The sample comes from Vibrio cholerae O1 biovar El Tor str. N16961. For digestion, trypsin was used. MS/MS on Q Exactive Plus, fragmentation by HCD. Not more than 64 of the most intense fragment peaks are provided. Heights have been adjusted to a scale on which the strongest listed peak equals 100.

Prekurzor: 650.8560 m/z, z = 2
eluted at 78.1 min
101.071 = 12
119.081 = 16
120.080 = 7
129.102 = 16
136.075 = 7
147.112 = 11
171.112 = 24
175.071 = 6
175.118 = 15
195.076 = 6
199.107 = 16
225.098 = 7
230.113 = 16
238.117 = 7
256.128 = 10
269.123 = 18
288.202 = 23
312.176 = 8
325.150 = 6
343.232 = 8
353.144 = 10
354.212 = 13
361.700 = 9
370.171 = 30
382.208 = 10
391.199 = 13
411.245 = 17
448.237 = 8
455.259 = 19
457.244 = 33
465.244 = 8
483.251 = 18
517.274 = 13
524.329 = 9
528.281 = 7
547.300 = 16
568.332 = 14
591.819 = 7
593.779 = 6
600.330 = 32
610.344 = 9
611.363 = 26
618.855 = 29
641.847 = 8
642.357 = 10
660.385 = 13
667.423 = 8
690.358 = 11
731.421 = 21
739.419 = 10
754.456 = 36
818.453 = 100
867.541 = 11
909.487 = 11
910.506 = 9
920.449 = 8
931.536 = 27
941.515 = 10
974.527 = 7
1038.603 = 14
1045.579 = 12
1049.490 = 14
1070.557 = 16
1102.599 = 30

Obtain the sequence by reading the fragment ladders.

From precursor m/z 650.8560 and charge 2+, the neutral mass comes to 1299.697 Da.

y series (read from the C-terminus; start 19.018, water plus a proton):
y1 147.112: +128.094 = K
y3 391.199: +244.087 = a gap that could be D + E, or M(+15.99) + P
y4 547.300: +156.101 = R
y5 660.385: +113.085 = L/I
y6 731.421: +71.036 = A
y7 818.453: +87.032 = S
y8 931.536: +113.083 = L/I
y9 1045.579: +114.043 = N
y10 1102.599: +57.020 = G
From: last y ion; to: whole peptide (MH+); difference: 198.11 = a gap that could be P + T

The b series is read from the N-terminus and starts from a proton (1.007):
b2 199.107: +198.100 = a gap that could be P + T
b3 256.128: +57.021 = G
b4 370.171: +114.043 = N
b5 483.251: +113.080 = L/I
b? 910.506: +427.255 = a gap of unknown composition
Spacing between the final b ion and MH+ minus water: 372.19 = a gap of unknown composition

The steps fix (198.100 Da)GNLSALR(244.087 Da)K, where a mass stands for residues that they leave open. L stands for leucine or isoleucine, which have the same mass.

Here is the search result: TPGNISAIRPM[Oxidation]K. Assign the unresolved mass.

198.100 Da is TP, whose residues add up to 198.100.
244.087 Da is PM[Oxidation], whose residues add up to 244.088.
Its calculated mass is 1299.697 Da, and the precursor gives 1299.697.

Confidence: very strong, 99%
Ions assigned: 147.112 is y1 | 391.199 is y3 | 547.300 is y4 | 660.385 is y5 | 731.421 is y6 | 818.453 is y7 | 931.536 is y8 | 1045.579 is y9 | 1102.599 is y10 | 600.330 is y11^2 | 199.107 is b2 | 256.128 is b3 | 370.171 is b4 | 483.251 is b5 | 910.506 is b9 | 129.102 is y1-18 | 667.423 is y6-64 | 754.456 is y7-64 | 867.541 is y8-64 | 1038.603 is y10-64 | 568.332 is y11-64^2 | 591.819 is y11-17^2 | 238.117 is b3-18 | 353.144 is b4-17 | 465.244 is b5-18 | 171.112 is a2 | 455.259 is a5 | 618.855 is p-64^2 | 641.847 is p-18^2 | 269.123 is int. PGN | 382.208 is int. PGNI